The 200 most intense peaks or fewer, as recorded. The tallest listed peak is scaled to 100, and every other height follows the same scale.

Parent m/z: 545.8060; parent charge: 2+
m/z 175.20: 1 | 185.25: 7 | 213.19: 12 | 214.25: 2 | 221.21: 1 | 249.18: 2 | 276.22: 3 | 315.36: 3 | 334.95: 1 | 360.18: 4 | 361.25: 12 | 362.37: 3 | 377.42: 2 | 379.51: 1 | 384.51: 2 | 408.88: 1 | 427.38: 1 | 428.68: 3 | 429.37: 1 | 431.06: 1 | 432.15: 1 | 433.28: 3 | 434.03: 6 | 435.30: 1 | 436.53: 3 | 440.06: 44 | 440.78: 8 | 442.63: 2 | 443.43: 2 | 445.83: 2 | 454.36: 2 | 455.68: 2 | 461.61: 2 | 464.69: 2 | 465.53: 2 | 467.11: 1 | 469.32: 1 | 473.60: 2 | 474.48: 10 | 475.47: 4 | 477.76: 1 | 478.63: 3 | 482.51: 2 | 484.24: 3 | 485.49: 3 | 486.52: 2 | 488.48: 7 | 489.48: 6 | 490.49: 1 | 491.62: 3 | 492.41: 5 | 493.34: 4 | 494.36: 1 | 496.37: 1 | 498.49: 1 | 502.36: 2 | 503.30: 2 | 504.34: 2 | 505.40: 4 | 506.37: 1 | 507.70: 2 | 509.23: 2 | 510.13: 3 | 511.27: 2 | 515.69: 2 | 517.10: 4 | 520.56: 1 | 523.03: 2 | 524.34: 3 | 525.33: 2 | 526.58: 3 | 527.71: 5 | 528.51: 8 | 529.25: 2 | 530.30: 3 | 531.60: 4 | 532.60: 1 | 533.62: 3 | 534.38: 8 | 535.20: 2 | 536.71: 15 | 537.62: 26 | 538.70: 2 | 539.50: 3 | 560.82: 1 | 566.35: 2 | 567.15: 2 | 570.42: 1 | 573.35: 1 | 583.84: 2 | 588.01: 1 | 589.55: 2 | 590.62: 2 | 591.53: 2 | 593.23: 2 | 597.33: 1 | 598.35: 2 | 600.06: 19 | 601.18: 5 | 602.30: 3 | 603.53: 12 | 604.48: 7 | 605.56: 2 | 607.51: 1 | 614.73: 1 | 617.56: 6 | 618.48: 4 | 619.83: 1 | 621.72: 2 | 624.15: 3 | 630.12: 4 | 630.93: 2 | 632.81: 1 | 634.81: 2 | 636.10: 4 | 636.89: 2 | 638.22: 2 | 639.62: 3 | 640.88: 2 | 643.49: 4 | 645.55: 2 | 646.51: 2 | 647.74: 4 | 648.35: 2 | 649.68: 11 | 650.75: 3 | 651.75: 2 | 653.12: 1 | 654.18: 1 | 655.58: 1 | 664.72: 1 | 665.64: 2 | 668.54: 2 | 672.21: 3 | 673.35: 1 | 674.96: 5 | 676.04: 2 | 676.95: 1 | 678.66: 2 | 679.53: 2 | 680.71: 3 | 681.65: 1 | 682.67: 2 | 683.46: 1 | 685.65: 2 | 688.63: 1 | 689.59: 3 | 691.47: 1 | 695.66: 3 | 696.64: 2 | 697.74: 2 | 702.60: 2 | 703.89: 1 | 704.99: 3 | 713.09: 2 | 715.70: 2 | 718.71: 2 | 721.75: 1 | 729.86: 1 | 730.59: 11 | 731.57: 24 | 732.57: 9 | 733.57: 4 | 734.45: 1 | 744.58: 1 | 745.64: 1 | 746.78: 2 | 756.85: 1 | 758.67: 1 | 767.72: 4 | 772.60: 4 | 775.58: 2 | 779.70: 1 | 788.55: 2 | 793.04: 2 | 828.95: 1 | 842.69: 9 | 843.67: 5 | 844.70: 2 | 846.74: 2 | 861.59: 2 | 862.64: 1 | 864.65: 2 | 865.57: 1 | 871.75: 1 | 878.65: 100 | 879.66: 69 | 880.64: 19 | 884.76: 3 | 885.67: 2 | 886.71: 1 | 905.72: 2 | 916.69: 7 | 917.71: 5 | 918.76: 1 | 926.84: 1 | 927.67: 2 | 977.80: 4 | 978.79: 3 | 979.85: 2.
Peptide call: IVFQEIWR
Match confidence: 99%
Mass error: +0.3 ppm | Explained intensity: 39% | Bonds covered: 6 of 7 | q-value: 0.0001 | Residues whose order the peaks leave open: I1-V2
Explained peaks: 878.65 -> y6, 879.66 -> y6 iso1, 440.06 -> y6(2+), 731.57 -> y5, 603.53 -> y4, 213.19 -> b2, 361.25 -> y2, 730.59 -> b6, 474.48 -> y3, 732.57 -> y5 iso1, 488.48 -> b4, 916.69 -> b7, 617.56 -> b5, 475.47 -> y3 iso1, 362.37 -> y2 iso1

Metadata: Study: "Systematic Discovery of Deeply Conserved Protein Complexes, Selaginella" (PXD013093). Sample origin: Selaginella moellendorffii. Proteins were digested with trypsin. Spectrometer: Orbitrap Fusion Lumos. Fragments were measured at unit resolution, so match them within 0.5 m/z.